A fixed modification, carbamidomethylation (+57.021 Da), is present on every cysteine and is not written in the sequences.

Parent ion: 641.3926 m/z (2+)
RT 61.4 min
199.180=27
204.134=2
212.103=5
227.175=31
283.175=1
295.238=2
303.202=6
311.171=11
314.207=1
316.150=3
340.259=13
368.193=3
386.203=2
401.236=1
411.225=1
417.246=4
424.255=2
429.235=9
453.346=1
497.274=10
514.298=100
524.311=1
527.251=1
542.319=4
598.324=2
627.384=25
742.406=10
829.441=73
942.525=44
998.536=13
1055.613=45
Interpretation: IILISDIPNVGK 0.99
Monoisotopic mass: 1280.7704 Da | Intensity explained: 94% | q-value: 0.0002 | Protein match: Large ribosomal subunit protein bL9c (CHLRE_12g556050v5, A0A2K3D5T7) | Neutral mass: 1280.771 Da | Residues whose order the peaks leave open: G11-K12
Fragment matches: 514.30 y5, 829.44 y8, 1055.61 y10, 942.53 y9, 227.18 b2, 199.18 a2, 627.38 y6, 340.26 b3, 311.17 PNV internal, 497.27 y5-NH3, 742.41 y7, 429.24 LISD internal, 303.20 y3, 212.10 PN internal, 417.25 y4, 316.15 ISD internal, 368.19 PNVG internal, 424.26 IPNV internal, 204.13 y2, 453.35 b4, 314.21 LIS internal

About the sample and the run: Source species: Chlamydomonas reinhardtii. Experimental condition: material: cells, membrane-enriched pellet; treatment: UV-B; time: 16 h; medium: High Salt Medium. The digest was prepared with trypsin. Mass spectrometer used: Q Exactive HF.